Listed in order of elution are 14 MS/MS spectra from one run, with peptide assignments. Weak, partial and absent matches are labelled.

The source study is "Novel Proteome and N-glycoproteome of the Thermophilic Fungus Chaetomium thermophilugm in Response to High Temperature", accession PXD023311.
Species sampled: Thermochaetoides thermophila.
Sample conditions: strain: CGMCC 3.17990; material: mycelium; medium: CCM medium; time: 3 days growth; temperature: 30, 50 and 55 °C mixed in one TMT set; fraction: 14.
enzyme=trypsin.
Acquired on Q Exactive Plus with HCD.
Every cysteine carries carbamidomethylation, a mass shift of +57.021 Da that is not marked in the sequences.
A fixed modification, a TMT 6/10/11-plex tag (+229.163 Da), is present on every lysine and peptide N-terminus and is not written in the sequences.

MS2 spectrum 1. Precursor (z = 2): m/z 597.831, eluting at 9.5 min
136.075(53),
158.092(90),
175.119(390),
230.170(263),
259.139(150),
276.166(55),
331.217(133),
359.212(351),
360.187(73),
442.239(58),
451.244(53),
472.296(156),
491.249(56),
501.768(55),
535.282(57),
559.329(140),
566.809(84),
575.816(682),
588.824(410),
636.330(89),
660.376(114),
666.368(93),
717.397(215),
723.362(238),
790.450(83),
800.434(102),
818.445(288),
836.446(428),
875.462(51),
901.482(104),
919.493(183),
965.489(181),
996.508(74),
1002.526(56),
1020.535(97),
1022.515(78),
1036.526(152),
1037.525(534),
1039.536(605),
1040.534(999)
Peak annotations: y8 836.45, parent-H2O(2+) 588.82, y1 175.12, b1 359.21, b6 818.45, whole tag 230.17, y7 723.36, b5 717.40, b7 919.49, b2 472.30, y2-NH3 259.14, b3 559.33, a1 331.22, b4 660.38, b7-H2O 901.48, b6-H2O 800.43, b8 1020.54, y1-NH3 158.09, y6 636.33, a6 790.45, y3-NH3 360.19, y5 535.28, b8-H2O 1002.53, y2 276.17
Match: ELSTGTTTR
How sure: confident, 99%

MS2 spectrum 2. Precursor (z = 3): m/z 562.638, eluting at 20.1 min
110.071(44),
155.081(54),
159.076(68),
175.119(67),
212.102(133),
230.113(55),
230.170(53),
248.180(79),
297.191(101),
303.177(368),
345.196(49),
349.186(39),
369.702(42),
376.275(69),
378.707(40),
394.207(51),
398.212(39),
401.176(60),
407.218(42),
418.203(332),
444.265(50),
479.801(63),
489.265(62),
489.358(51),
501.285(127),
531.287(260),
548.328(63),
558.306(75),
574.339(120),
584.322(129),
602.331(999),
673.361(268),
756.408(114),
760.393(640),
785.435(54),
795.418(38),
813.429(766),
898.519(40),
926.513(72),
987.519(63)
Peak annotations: b4 602.33, b7 813.43, y8 760.39, y3 303.18, y4 418.20, y7 673.36, y5 531.29, int(PGG) 212.10, b4-H2O 584.32, b3 501.29, a4 574.34, b6 756.41, b8 926.51, int(GT) 159.08, y1 175.12, y11 987.52, y4-NH3 401.18, int(SAA) 230.11, int(PG) 155.08, a7 785.44, whole tag 230.17, b2 444.27, b1 345.20, a8 898.52, b7-H2O 795.42
Match: DVGTPGGISAALN[Deamidated]GAR
How sure: confident, 99%

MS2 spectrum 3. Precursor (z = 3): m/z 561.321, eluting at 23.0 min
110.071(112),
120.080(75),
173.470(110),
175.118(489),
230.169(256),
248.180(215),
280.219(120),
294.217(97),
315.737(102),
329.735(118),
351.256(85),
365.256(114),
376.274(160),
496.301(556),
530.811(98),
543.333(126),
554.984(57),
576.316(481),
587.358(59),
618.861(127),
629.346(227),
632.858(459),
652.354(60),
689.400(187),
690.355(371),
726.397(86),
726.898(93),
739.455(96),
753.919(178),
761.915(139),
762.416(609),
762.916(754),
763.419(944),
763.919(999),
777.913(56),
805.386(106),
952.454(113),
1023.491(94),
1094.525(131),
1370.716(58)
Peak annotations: b5(2+) 496.30, y1 175.12, b6(2+) 576.32, b7(2+) 632.86, y5 690.36, whole tag 230.17, b8(2+) 689.40, b9(2+) 753.92, y9 1094.53, b2(2+) 329.74, b3(2+) 365.26, y7 952.45, y6 805.39, b1(2+) 294.22, y8 1023.49, imm. F 120.08, parent-H2O(3+) 554.98
Match: KAAFDCLLER with an M+1 precursor
How sure: confident, 99%

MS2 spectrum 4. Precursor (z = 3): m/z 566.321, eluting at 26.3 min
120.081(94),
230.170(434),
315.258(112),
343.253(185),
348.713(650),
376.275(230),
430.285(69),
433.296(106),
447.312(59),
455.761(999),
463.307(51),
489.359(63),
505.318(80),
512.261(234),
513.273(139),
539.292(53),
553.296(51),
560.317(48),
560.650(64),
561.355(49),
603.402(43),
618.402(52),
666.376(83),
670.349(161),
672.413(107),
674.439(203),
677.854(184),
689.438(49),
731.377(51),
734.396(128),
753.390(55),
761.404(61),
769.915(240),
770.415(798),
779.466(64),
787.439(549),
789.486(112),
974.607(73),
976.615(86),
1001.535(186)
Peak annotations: y6(2+) 455.76, b5 787.44, whole tag 230.17, y1 376.28, y4 674.44, b1 343.25, y10(2+) 677.85, y7(2+) 513.27, a1 315.26, b4 672.41, y2 433.30, b2 430.29, parent-NH3(3+) 560.65, y3 561.36, parent-H2O(3+) 560.32
Match: LSIEDVDLQGK + a sodium ion in place of a proton (+21.982 Da) (site open)
How sure: fairly confident, 90%

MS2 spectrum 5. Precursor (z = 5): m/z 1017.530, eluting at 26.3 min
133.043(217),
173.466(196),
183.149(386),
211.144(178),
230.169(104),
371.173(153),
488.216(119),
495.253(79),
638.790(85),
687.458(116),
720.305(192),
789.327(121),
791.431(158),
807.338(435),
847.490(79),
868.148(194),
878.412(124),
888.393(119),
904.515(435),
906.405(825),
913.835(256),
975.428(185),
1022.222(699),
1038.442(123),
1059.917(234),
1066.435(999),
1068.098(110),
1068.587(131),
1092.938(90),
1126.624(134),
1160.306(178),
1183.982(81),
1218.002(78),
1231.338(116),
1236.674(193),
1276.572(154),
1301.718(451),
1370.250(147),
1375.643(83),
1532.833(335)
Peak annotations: b7 1066.44, b6 906.41, y20(3+) 1022.22, y16(2+) 1301.72, b5 807.34, int(PI-CO) 183.15, y20(2+) 1532.83, y17(3+) 913.84, y21(3+) 1059.92, imm. C(cam) 133.04, y16(3+) 868.15, y27(3+) 1236.67, b4 720.31, y24(3+) 1160.31, int(PI) 211.14, b9 1276.57, int(CPI) 371.17, y17(2+) 1370.25, y23(3+) 1126.62, a6 878.41, a7 1038.44, b5-H2O 789.33, b6-H2O 888.39, y4 687.46, y12(2+) 1068.10, whole tag 230.17, y22(3+) 1092.94, b10 1375.64, y25(3+) 1183.98, y5 847.49
Match: EMDDSVCPIVGTATTVLPLDHPQLEGKEEEKECPITK with an M+1 precursor
How sure: fairly confident, 90%

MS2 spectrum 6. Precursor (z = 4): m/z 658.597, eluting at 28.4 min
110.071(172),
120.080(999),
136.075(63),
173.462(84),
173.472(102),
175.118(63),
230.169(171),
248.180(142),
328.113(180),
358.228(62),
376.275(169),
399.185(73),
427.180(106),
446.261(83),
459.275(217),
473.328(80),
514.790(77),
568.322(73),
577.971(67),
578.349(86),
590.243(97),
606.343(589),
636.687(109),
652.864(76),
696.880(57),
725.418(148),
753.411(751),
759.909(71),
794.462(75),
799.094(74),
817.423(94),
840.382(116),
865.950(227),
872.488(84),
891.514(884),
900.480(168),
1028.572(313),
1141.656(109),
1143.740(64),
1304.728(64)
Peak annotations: imm. F 120.08, y8 891.51, b4 753.41, b3 606.34, y9 1028.57, y15(2+) 865.95, b2 459.28, int(PDD) 328.11, imm. H 110.07, whole tag 230.17, b5 900.48, a4 725.42, y10 1141.66, int(PDDV) 427.18, int(PDDVY) 590.24, y14(2+) 817.42, a3 578.35, a5 872.49, y8(2+) 446.26, y9(2+) 514.79, y11(2+) 652.86, y7 794.46, y13(2+) 759.91, y11 1304.73, imm. Y 136.08, y1 175.12, b1 358.23
Match: QTFFFPDDVYLHPNAAHLIR with an M+1 precursor
How sure: confident, 99%

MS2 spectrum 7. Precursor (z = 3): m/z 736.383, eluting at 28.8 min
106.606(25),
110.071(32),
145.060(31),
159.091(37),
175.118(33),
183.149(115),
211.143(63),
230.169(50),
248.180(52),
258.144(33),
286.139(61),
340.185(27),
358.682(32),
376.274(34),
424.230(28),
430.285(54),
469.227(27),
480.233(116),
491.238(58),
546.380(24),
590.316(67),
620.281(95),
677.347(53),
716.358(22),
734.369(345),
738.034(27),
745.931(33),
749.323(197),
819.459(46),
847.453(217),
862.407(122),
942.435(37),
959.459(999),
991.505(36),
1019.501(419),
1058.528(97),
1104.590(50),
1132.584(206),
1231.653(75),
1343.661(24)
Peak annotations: b8 1019.50, b5 734.37, b6 847.45, b9 1132.58, b10 1231.65, b3 590.32, int(GLN[Deamidated]) 286.14, b2 430.29, b4 677.35, whole tag 230.17, a9 1104.59, a6 819.46, a8 991.51, y1 175.12, int(SGL) 258.14, int(PLEE) 469.23, int(PLE) 340.19, b5-H2O 716.36
Match: TVCSGLN[Deamidated]GLVPLEEM[Oxidation]QGR with an M+1 precursor
How sure: tentative, 55%
Other contenders: TVCSGLNGLVP[Oxidation]LEEMQGR with an M+2 precursor [doubtful, 20%]; something unlisted [doubtful, 25%]

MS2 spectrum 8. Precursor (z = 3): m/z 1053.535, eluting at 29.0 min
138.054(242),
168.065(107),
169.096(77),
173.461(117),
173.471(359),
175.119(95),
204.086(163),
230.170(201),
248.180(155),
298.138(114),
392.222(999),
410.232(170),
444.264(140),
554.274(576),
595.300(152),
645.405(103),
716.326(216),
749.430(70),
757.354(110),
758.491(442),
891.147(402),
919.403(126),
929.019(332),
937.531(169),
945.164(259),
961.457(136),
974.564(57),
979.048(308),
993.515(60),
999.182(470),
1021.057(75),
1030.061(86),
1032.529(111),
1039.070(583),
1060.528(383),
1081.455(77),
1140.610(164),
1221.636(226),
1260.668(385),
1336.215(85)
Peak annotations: y11 1260.67, b9 1060.53, whole tag 230.17, b8 961.46, a9 1032.53, y1 175.12, y6 749.43
Match: GACPTTSGVPAEIEAQ[Deamidated]VPNSNVIFSNIR
How sure: doubtful, 35%
Other contenders: GACPTTSGVPAEIEAQVPNSNVIFSNIR with an M+1 precursor [doubtful, 20%]; something unlisted [tentative, 45%]

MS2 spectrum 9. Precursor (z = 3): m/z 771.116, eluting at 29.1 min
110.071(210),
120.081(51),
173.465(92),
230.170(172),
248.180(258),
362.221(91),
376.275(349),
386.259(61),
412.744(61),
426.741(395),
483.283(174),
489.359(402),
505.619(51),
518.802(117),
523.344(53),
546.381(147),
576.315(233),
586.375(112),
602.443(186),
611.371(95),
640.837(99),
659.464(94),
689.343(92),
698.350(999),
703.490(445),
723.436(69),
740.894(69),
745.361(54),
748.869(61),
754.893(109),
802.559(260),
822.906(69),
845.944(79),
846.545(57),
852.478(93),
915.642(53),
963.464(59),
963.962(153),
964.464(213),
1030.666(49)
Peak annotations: b11(2+) 698.35, y4 703.49, y2 489.36, b6(2+) 426.74, y1 376.28, y5 802.56, b9(2+) 576.32, imm. H 110.07, y3 602.44, b7(2+) 483.28, whole tag 230.17, b8(2+) 518.80, b4 586.38, b12(2+) 754.89, b10(2+) 640.84, b6 852.48, b11-H2O(2+) 689.34, b5(2+) 362.22, b14-H2O(2+) 845.94, b5 723.44, b2 386.26, y6 915.64, y7 1030.67
Match: VGLSHELADEDIVTIIK with an M+1 precursor
How sure: confident, 99%

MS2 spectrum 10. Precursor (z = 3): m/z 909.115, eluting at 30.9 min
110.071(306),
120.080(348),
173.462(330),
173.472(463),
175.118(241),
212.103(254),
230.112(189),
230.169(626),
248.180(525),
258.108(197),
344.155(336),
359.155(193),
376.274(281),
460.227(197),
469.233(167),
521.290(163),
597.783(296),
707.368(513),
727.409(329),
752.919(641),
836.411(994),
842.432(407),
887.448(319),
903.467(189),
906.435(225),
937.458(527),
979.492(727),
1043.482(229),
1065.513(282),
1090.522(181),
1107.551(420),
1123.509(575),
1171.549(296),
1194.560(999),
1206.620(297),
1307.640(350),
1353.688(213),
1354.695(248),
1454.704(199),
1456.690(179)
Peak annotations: b8 1194.56, b5 836.41, y8-CH4SO 979.49, whole tag 230.17, b6 937.46, b4 707.37, y9-CH4SO 1107.55, y7-CH4SO 842.43, b9 1307.64, imm. F 120.08, y6-CH4SO 727.41, parent-CH4SO(3+) 887.45, imm. H 110.07, y10-CH4SO 1206.62, y9 1171.55, b7 1065.51, y11-CH4SO M+1 1354.70, y1 175.12, y8 1043.48, y7 906.44, y11-CH4SO 1353.69, b10 1454.70, int(ETQ) 359.16, b3 521.29
Match: SFGWETQEIFVQHDVQELM[Oxidation]R with an M+1 precursor
How sure: confident, 99%

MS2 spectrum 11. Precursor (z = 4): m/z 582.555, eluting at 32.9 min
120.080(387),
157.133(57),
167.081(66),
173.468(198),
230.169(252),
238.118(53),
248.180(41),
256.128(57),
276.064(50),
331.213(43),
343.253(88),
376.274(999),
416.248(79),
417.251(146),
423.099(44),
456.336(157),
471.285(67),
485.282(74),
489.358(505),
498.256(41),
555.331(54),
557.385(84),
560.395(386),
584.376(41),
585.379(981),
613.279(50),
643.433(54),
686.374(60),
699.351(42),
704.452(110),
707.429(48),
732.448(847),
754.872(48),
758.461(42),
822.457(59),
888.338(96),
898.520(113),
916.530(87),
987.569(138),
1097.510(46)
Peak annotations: y1 376.27, b3 585.38, b4 732.45, y2 489.36, imm. F 120.08, y3 560.40, whole tag 230.17, b2 456.34, b7 987.57, b6-H2O 898.52, a4 704.45, b1 343.25, b6 916.53, a3 557.39, y5 822.46, int(PSA) 256.13, y4-CH4SO 643.43, int(PSA-H2O) 238.12, int(PSALED) 613.28, int(DC) 276.06, y4 707.43, y7 1097.51, int(CDM[Oxidation]) 423.10, y5-CH4SO 758.46, int(PSALE) 498.26
Match: LLEFPSALEDCDM[Oxidation]AIK with an M+1 precursor
How sure: confident, 99%

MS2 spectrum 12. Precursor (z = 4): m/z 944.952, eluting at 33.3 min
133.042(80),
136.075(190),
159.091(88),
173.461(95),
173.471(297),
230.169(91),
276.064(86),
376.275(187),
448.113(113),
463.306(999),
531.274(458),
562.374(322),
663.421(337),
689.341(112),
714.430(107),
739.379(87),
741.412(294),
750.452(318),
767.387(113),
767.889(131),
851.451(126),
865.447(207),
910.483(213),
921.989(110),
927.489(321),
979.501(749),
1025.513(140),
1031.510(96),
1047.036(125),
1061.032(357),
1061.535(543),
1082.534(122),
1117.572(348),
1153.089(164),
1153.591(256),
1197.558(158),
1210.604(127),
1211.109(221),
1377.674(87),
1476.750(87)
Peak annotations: y2 463.31, b15(2+) 979.50, b16(2+) M+1 1061.54, b2 531.27, b16(2+) 1061.03, b17(2+) 1117.57, y4 663.42, y3 562.37, b5 927.49, y5 750.45, b4 741.41, b7 1153.59, b19(2+) M+1 1211.11, y6 910.48, b13(2+) 865.45, imm. Y 136.08, y1 376.28, b18(2+) 1153.09, y9 1197.56, y7 1025.51, b11(2+) M+1 767.89, b19(2+) 1210.60, y8 1082.53, b11(2+) 767.39, int(DCN[Deamidated]G) 448.11, b9(2+) 689.34, b14(2+) 921.99, whole tag 230.17, imm. W 159.09, b9 1377.67, b10 1476.75, int(DC) 276.06, imm. C(cam) 133.04
Match: WDPIWPESHVGPVIDYLADCN[Deamidated]GDCSTVSK
How sure: confident, 98%

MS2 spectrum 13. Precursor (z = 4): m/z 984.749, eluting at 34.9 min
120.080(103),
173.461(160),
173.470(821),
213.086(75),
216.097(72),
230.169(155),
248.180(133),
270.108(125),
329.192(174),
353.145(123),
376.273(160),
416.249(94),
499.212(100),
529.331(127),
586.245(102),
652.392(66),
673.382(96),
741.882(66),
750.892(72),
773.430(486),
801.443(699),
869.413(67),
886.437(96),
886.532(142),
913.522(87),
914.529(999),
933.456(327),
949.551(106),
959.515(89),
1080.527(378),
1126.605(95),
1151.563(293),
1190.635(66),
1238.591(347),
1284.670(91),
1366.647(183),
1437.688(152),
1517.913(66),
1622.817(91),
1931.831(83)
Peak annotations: b6 914.53, b5 801.44, y7 773.43, y9 1080.53, y11 1238.59, y8 933.46, y10 1151.56, y12 1366.65, y3 329.19, whole tag 230.17, y13 1437.69, a6 886.53, b2 529.33, int(PDG) 270.11, imm. F 120.08, int(PDGTQS) 586.25, int(PDGTQ) 499.21, b4 673.38, b8 1126.61, b1 416.25, b10 1284.67, int(PD) 213.09, int(QS) 216.10
Match: WISGQLPDGTQSPFTQNQVALAQSAFCPFSIGPR with an M+1 precursor
How sure: fairly confident, 85%
Other contenders: something unlisted [doubtful, 15%]

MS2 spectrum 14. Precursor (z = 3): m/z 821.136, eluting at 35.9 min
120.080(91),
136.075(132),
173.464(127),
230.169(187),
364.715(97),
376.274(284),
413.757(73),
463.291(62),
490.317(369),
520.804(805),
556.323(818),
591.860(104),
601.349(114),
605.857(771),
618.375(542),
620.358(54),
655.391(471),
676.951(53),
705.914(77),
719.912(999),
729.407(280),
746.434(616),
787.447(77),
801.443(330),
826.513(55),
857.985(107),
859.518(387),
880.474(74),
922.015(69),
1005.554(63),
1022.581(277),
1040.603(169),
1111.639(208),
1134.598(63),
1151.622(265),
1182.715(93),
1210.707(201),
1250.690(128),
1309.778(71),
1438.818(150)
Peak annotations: b12(2+) 719.91, b9(2+) 556.32, b8(2+) 520.80, b10(2+) 605.86, y4 746.43, y3 618.38, b11(2+) 655.39, y5 859.52, y2 490.32, b13(2+) 801.44, y1 376.27, y4-NH3 729.41, y6 1022.58, y7 1151.62, b9 1111.64, b10 1210.71, whole tag 230.17, b8 1040.60, b12 1438.82, imm. Y 136.08, y8 1250.69, y3-NH3 601.35, b14(2+) 857.99, a10 1182.72, y14-NH3(2+) 880.47, b6(2+) 413.76, b11 1309.78, b15(2+) 922.02, y7-NH3 1134.60, y6-NH3 1005.55, b7(2+) 463.29, b6 826.51
Match: RGIQAAVDAVVEYLQQNK with an M+1 precursor
How sure: confident, 99%